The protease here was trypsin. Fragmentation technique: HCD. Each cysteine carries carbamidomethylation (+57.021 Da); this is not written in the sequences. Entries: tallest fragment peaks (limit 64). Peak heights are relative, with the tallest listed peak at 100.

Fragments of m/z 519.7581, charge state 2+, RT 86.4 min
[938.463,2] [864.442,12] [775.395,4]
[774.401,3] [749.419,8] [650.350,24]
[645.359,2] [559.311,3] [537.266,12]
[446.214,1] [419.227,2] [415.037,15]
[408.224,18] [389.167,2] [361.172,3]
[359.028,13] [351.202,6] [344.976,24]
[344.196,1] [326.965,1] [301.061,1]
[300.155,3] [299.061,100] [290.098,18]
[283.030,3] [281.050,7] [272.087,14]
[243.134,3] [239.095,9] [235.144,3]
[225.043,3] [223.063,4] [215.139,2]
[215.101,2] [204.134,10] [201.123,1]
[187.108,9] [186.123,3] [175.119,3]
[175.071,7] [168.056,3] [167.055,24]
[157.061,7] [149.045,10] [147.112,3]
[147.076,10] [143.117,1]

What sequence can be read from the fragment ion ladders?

Taking the precursor at m/z 519.7581 with its charge of 2+, we get a neutral mass of 1037.502 Da.

y ions: C-terminus first, starting mass water plus a proton (19.018):
y1 147.112: +128.094 = K
y2 204.134: +57.022 = G
y3 351.202: +147.068 = F
y4 408.224: +57.022 = G
y5 537.266: +129.042 = E
y6 650.350: +113.084 = L/I
y7 749.419: +99.069 = V
y8 864.442: +115.023 = D
What is left from the last y ion to MH+: 174.07 = a mass that would fit S + S

b series, read from the N-terminus, starting from a proton (1.007):
b2 175.071: +174.064 = a mass that would fit S + S
b3 290.098: +115.027 = D
b4 389.167: +99.069 = V

Putting the steps together: [174.064]DVLEGFGK. This is not a full sequence. Read L as L or I.

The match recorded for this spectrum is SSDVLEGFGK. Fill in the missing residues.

Gap 174.064 -> SS (174.064)
Peptide mass: 1037.503 Da (calculated).

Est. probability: 0.99
Peak identities:
y1 147.112
y2 204.134
y3 351.202
y4 408.224
y5 537.266
y6 650.350
y7 749.419
y8 864.442
b2 175.071
b3 290.098
b4 389.167
y2-H2O 186.123
y2-NH3 187.108
b2-H2O 157.061
b3-H2O 272.087
a2 147.076
a4 361.172
internal-LEG 300.155